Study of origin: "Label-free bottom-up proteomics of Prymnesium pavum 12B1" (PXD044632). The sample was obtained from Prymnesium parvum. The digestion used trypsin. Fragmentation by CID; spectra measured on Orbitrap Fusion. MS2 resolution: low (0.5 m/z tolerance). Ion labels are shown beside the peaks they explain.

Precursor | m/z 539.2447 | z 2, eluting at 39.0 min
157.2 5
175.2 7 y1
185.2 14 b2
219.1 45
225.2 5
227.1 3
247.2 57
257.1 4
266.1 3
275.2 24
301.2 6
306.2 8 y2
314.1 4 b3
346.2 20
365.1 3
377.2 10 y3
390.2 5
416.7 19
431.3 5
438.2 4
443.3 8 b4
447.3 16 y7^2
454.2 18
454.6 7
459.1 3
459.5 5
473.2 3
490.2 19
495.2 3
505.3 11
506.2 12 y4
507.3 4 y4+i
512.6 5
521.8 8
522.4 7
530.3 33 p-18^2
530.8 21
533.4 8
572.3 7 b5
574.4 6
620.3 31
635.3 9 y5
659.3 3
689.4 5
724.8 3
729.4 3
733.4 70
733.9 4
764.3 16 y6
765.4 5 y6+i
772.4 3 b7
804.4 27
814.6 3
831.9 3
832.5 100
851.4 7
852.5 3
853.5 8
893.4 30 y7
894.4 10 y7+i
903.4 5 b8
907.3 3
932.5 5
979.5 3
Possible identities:
  ALEEEEAMR, probability 0.99
Mods: none
Theoretical neutral mass: 1076.4808 Da
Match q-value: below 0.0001
From protein: Uncharacterized protein (AB1Y20_002799, A0AB34JA02)
Species: Prymnesium parvum